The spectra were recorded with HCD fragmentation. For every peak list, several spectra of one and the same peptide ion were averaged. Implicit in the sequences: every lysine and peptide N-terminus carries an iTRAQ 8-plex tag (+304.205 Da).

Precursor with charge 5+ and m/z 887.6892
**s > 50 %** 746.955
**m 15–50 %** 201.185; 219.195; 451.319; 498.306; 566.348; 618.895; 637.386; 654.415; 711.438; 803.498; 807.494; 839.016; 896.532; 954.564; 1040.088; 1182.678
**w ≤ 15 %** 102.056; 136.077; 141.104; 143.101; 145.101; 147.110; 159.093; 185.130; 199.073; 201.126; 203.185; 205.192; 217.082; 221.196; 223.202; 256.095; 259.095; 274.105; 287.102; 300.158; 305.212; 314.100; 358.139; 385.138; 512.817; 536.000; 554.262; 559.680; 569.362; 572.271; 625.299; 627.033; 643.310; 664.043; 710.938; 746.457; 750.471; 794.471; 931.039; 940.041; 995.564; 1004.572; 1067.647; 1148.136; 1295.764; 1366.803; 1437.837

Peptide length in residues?
It has 36 residues.

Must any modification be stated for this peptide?
No, none.

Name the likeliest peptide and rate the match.
KGTEIVANAIADSEAFSIAGGGDTLAAIDLFGIADK [0.99]

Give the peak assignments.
[(102.056, "imm E"), (185.130, "int(AI)"), (199.073, "int(SE-H2O)"), (201.126, "int(SI)"), (217.082, "int(SE)"), (256.095, "int(ADS-H2O)"), (274.105, "int(ADS)"), (287.102, "int(GGGD)"), (300.158, "int(IAD)"), (305.212, "tag ion"), (451.319, "y1"), (512.817, "b4^2"), (566.348, "y2"), (569.362, "b5^2"), (618.895, "b6^2"), (637.386, "y3"), (654.415, "b7^2"), (711.438, "b8^2"), (746.955, "b9^2"), (750.471, "y4"), (803.498, "b10^2"), (807.494, "y5"), (839.016, "b11^2"), (896.532, "b12^2"), (931.039, "b13-H2O^2"), (940.041, "b13^2"), (954.564, "y6"), (995.564, "b14-H2O^2"), (1004.572, "b14^2"), (1040.088, "b15^2"), (1067.647, "y7"), (1148.136, "b17-H2O^2"), (1182.678, "y8"), (1295.764, "y9"), (1366.803, "y10"), (1437.837, "y11")]

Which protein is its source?
Phosphoglycerate kinase (pgk, P0A799), residues 320 to 355.

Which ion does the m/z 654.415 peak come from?
You are looking at b7^2 at m/z 654.415, which corresponds to the first 7 residues (KGTEIVA), charge 2+.

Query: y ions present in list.
y1, y2, y3, y4, y5, y6, y7, y8, y9, y10 and y11.